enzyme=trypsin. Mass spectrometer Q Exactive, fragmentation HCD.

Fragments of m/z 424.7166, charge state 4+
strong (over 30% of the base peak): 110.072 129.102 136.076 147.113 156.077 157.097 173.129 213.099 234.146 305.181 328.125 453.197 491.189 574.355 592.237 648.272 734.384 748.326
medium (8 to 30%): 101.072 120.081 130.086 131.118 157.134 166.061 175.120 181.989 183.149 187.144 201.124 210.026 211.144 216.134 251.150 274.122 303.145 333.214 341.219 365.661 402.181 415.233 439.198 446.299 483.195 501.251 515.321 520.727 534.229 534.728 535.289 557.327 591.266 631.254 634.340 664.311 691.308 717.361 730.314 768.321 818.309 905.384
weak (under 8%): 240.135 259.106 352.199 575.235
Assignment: IHYC[+57.0215]GHHYLPIASK (secure, 99%)
Mods: carbamidomethylation on C4 | Elemental formula: C78H114N22O19S | Calculated mass: 1694.8351 Da | Matched intensity: 30% | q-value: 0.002 | Measured neutral mass: 1694.837 Da | Stretches of unproven order: I1-H2, Y3-G5, P10-I11
Ion assignments:
- 110.072: imm. H
- 129.102: y1-H2O
- 130.086: y1-NH3
- 136.076: imm. Y
- 147.113: y1
- 201.124: y4-NH3++
- 216.134: y2-H2O
- 234.146: y2
- 251.150: b2
- 305.181: y3
- 453.197: b7++
- 515.321: y5
- 534.728: b8++
- 591.266: b9++
- 631.254: b5
- 768.321: b6
- 905.384: b7